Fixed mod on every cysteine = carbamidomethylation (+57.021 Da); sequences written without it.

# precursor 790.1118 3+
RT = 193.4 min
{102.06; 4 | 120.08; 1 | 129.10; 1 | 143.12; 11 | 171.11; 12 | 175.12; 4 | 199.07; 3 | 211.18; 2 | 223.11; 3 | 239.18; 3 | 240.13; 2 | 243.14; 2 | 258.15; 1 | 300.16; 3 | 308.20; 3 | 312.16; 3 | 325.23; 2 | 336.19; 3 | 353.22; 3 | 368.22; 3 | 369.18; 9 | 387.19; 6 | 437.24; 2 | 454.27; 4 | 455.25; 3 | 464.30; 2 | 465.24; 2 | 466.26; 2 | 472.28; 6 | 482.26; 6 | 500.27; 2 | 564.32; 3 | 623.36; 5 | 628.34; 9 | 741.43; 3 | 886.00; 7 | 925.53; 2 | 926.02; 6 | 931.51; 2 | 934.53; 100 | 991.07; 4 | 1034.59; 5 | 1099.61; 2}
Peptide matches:
#1 GLESLPPLRPQQNPVLPVAGER via the M+1 peak: 90%
Mods: none | Formula: C105H175N31O31 | Calculated monoisotopic mass: 2366.3070 Da | Matched intensity: 78% | Cleavages seen: 8 of 21 | From protein: Methionine--tRNA ligase, cytoplasmic (MARS1, P56192) | Protein positions: 243-264 | Protein's organism: Homo sapiens
Identified fragments:
102.06 immonium E
143.12 a2
171.11 b2
175.12 y1
243.14 internal-LE
300.16 b3
308.20 internal-LPP
369.18 b4-H2O
387.19 b4
464.30 internal-PPLR
472.28 a5
482.26 b5-H2O
500.27 b5
628.34 y6
741.43 y7
886.00 y16 2+
925.53 y17-H2O 2+
926.02 y17-NH3 2+
934.53 y17 2+
991.07 y18 2+
1034.59 y19 2+

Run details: Sample organism: Homo sapiens. Sample conditions: strain: primary HUVEC; material: umbilical vein endothelial cells; mixed conditions: Rickettsia conorii infected vs LPS stimulated. The enzyme used for digestion was trypsin. Note that fragmentation was by HCD.